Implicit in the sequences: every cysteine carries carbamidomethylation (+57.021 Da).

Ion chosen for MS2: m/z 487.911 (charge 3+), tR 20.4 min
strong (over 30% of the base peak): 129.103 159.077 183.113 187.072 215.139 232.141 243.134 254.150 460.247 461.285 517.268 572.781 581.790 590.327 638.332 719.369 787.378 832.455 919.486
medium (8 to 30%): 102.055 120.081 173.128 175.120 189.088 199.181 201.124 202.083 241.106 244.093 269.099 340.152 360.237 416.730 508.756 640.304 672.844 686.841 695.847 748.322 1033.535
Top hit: AS(fo)LENSLEETKGR
Estimated confidence: favoured
Other candidates: (fo)-ASLENSLEETKGR, outside chance
These differ only in where the modification sits.
What each peak is for the first candidate: immonium E 102.06 | a(2) 159.08 | internal SL-28 173.13 | y(1) 175.12 | internal SL-18 183.11 | b(2) 187.07 | internal SL 201.12 | internal NS 202.08 | internal LE-28 215.14 | y(2) 232.14 | internal LE 243.13 | internal EN 244.09 | y(3) 360.24 | y(7)(2+) 416.73 | y(8)(2+) 460.25 | y(4) 461.29 | y(9)-17(2+) 508.76 | y(9)(2+) 517.27 | y(10)-18(2+) 572.78 | y(10)(2+) 581.79 | y(5) 590.33 | y(11)(2+) 638.33 | y(12)-18(2+) 686.84 | y(12)(2+) 695.85 | y(6) 719.37 | y(7) 832.46 | y(8) 919.49 | y(9) 1033.54

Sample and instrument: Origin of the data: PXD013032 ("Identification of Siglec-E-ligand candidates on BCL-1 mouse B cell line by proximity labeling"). Organism(s): Mus musculus. The study sought protein ligands of the glycan-binding receptor Siglec-E on the mouse B cell line BCL-1, which carries disialic acid. Cells were proximity-labelled with biotin-tyramide using a Siglec-E-Fc fusion plus peroxidase-conjugated anti-FLAG, with TREM1-Fc as a negative control bait. Biotinylated proteins were captured, separated by SDS-PAGE and cut into five gel areas. Recorded for this sample: strain: BCL-1; material: B cell line cells; treatment: Siglec-E-Fc bait; extract: streptavidin-enriched biotinylated proteins; fraction: gel area 1. Proteolysis was carried out with trypsin. Tandem mass spectra were obtained on Orbitrap Fusion by means of HCD fragmentation.